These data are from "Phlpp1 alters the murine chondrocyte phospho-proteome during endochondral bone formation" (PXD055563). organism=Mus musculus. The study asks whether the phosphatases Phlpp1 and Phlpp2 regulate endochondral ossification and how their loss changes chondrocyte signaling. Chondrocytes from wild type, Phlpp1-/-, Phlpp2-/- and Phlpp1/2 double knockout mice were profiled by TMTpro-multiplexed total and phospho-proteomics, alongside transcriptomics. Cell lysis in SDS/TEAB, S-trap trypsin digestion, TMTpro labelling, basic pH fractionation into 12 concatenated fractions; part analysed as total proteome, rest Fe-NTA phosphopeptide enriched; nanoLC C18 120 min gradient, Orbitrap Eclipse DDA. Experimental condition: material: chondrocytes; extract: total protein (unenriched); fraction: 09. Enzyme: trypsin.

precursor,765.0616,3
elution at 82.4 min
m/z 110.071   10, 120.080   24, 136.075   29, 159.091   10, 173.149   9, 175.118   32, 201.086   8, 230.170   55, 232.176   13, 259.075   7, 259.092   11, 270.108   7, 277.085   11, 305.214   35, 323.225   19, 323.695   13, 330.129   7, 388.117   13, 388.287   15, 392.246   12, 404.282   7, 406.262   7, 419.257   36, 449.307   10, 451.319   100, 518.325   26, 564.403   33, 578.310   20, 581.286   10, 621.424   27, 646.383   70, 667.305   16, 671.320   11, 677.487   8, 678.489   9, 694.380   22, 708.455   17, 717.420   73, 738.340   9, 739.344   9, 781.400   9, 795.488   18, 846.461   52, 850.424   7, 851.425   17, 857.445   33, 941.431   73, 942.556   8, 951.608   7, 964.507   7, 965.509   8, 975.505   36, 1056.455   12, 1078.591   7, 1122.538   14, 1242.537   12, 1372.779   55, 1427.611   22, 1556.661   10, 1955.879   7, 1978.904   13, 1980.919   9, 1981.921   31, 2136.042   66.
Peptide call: [TMTpro]-K[TMTpro]EGQWDC[Carbamidomethyl]SLC[Carbamidomethyl]FVR
Probability: 99%
Alternative assignments: none found
Modifications: a TMTpro tag on the N-terminus, a TMTpro tag on K1, carbamidomethylation on C7 and carbamidomethylation on C10 | Calculated monoisotopic mass: 2292.1640 Da | Matched intensity: 18% | Neutral mass: 2292.163 Da | Order not shown by the fragments: G3-Q4, S8-L9, C10-V12
What each peak is: y7 = 941.431, tag ion = 305.214, y1 = 175.118, imm(F) = 120.080, y11 = 1427.611, y8 = 1056.455, y9 = 1242.537, y4 = 581.286, y12 = 1556.661, imm(W) = 159.091, y6 = 781.400